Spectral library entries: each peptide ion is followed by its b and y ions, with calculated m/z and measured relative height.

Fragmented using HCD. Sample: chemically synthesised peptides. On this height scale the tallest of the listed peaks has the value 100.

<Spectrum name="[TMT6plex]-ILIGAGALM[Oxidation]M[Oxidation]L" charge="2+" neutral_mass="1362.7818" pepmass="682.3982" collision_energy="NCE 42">
<MZ>132.102 279.137 343.254 426.173 456.338 569.422 626.444 697.481 754.502 825.540 938.624</MZ>
<relInt>1 40 83 15 92 49 47 29 98 100 18</relInt>
<label>"y1" "y2" "b1" "y3" "b2" "b3" "b4" "b5" "b6" "b7" "b8"</label>
</Spectrum>

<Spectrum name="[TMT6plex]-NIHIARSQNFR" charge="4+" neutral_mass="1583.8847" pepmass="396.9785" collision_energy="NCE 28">
<MZ>175.119 297.682 344.213 354.224 376.872 436.230 439.733 457.297 496.275 564.805 594.356</MZ>
<relInt>5 21 21 2 19 2 51 40 100 12 5</relInt>
<label>"y1" "b3^2" "b1" "b4^2" "y9^3" "y3" "y7^2" "b2" "y8^2" "y9^2" "b3"</label>
</Spectrum>

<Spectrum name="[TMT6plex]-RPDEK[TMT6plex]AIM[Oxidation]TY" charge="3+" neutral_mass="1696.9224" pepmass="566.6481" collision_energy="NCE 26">
<MZ>182.081 283.129 299.679 578.348 634.890 708.408 1100.586</MZ>
<relInt>17 33 100 17 50 33 33</relInt>
<label>"y1" "y2" "b3^2" "b6^2" "b7^2" "b8^2" "y7"</label>
</Spectrum>

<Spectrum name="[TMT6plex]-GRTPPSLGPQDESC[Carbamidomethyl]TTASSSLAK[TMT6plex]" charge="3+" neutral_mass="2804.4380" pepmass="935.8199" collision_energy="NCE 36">
<MZ>376.276 443.293 447.313 498.295 544.340 560.397 610.851 647.429 668.365 732.886 734.461 776.402 821.493 825.478 856.417 892.530 906.941 938.562 957.465 992.983 993.578 995.584 1036.499 1094.625 1123.531 1131.560 1180.073 1254.656 1335.722 1341.688 1470.731</MZ>
<relInt>58 16 53 14 9 27 11 40 100 31 49 17 83 8 20 47 20 16 30 16 30 22 10 28 10 11 8 16 12 18 10</relInt>
<label>"y1" "b2" "y2" "b8^2" "b3" "y3" "b10^2" "y4" "b11^2" "b12^2" "y5" "b13^2" "y6" "b6" "b14^2" "y7" "b15^2" "b7" "b16^2" "b17^2" "y8" "b8" "b18^2" "y9" "b20^2" "y20^2" "b21^2" "y10" "b11" "y11" "y12"</label>
</Spectrum>

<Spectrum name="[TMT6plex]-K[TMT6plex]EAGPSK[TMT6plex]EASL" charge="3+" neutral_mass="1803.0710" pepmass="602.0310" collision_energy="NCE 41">
<MZ>132.102 219.134 294.218 358.739 394.258 422.768 471.295 514.811 587.428 693.440 716.471 757.961 776.472 787.508 844.529 863.504 960.556 1017.578 1028.614 1088.615 1217.657</MZ>
<relInt>9 15 22 100 52 57 7 18 30 14 43 15 21 25 43 13 45 55 12 35 31</relInt>
<label>"y1" "y2" "b1^2" "b2^2" "b3^2" "b4^2" "b5^2" "b6^2" "b1" "b7^2" "b2" "b8^2" "y5" "b3" "b4" "y6" "y7" "y8" "b6" "y9" "y10"</label>
</Spectrum>